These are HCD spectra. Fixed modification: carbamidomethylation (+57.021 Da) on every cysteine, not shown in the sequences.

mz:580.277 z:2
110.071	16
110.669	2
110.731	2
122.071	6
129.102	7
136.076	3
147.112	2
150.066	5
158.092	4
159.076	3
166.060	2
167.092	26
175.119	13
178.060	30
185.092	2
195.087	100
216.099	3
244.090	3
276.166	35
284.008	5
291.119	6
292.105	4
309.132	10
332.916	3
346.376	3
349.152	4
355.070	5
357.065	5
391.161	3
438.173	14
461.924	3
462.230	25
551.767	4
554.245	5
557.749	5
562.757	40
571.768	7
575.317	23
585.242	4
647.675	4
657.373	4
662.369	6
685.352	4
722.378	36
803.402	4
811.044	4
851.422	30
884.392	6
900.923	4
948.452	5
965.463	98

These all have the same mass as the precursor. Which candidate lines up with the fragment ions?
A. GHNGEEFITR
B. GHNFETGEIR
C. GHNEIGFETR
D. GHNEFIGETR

Selected: D, GHNEFIGETR. The number of matched b and y ions is 8 for A, 8 for B, 10 for C and 13 for D.

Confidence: 99%
Fragment assignments:
m/z 110.07: immonium H
m/z 158.09: y1-NH3
m/z 167.09: a2
m/z 175.12: y1
m/z 195.09: b2
m/z 216.10: NE-CO internal
m/z 244.09: NE internal
m/z 276.17: y2
m/z 291.12: b3-H2O
m/z 292.11: b3-NH3
m/z 309.13: b3
m/z 391.16: NEF internal
m/z 438.17: b4
m/z 462.23: y4
m/z 551.77: y9(2+)
m/z 571.77: precursor-NH3(2+)
m/z 575.32: y5
m/z 585.24: b5
m/z 722.38: y6
m/z 851.42: y7
m/z 884.39: b8
m/z 965.46: y8